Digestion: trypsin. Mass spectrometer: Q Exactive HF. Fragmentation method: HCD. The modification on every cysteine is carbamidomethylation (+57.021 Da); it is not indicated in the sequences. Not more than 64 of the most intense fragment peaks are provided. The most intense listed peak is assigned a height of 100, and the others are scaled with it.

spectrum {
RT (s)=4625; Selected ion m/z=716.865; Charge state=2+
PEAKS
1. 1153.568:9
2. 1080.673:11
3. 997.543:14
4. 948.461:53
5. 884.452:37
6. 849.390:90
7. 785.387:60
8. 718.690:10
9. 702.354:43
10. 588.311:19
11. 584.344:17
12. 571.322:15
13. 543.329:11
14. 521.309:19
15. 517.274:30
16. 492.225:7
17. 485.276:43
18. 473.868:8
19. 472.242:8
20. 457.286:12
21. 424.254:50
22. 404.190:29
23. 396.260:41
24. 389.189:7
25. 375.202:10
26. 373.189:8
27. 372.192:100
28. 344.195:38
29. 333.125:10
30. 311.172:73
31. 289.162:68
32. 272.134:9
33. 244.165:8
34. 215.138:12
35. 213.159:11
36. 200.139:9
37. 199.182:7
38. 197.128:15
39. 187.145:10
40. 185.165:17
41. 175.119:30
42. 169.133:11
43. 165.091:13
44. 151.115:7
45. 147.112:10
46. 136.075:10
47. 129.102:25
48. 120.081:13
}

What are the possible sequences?
1. [-17.0265]-QFILVM[+15.9949]NALDNR - confident, 99%

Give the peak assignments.
120.081 F immonium; 175.119 y1; 185.165 LV-CO internal; 213.159 LV internal; 272.134 y2-NH3; 289.162 y2; 333.125 M[+15.9949]NA internal; 344.195 a3; 372.192 b3; 404.190 y3; 485.276 b4; 517.274 y4; 584.344 b5; 588.311 y5; 702.354 y6; 785.387 y7-CH4SO; 849.390 y7; 948.461 y8; 997.543 y9-CH4SO

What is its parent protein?
SUMO-activating enzyme subunit 2 (UBA2, Q9UBT2), residues 108 to 119.

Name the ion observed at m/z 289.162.
You are looking at y2 at m/z 289.162, which corresponds to the last 2 residues (NR), charge 1+.

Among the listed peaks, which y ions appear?
y1, y2, y3, y4, y5, y6, y7 and y8.

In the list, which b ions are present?
b3, b4 and b5.